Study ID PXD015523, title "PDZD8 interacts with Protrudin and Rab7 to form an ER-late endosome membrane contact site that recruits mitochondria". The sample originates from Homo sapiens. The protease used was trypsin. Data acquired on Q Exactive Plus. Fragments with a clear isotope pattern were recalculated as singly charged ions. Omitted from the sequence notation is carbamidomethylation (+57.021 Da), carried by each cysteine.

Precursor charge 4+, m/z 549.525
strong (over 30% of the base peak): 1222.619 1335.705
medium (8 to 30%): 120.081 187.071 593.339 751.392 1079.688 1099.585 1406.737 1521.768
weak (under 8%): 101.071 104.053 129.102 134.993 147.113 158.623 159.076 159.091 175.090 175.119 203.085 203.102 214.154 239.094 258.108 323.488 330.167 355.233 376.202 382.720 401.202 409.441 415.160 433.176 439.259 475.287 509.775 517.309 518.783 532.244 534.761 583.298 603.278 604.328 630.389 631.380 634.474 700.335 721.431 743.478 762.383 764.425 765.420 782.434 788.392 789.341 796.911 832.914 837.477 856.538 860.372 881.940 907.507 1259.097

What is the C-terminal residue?
Arginine, symbol R.

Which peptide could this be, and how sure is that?
MATEVAADALGEEWKGYVVR [almost certain, 99%]

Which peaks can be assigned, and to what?
104.053 -> Imm-M; 159.076 -> AD-CO internal; 159.091 -> Imm-W; 175.090 -> a2; 175.119 -> y1; 187.071 -> AD internal; 203.085 -> b2; 258.108 -> AAD internal; 330.167 -> TEV internal; 401.202 -> ATEV internal; 415.160 -> b4-H2O; 433.176 -> b4; 509.775 -> y8-H2O(2+); 518.783 -> y8(2+); 532.244 -> b5; 583.298 -> y9(2+); 593.339 -> y5; 603.278 -> b6; 721.431 -> y6; 788.392 -> y14-NH3(2+); 789.341 -> b8; 796.911 -> y14(2+); 860.372 -> b9; 907.507 -> y7; 1222.619 -> y10; 1335.705 -> y11; 1406.737 -> y12; 1521.768 -> y13

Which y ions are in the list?
y1, y5, y6, y7, y8, y9, y10, y11, y12, y13 and y14.

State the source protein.
Small ribosomal subunit protein eS6 (RPS6, P62753), residues 32 to 51.

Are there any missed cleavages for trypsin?
1 in total, after K15.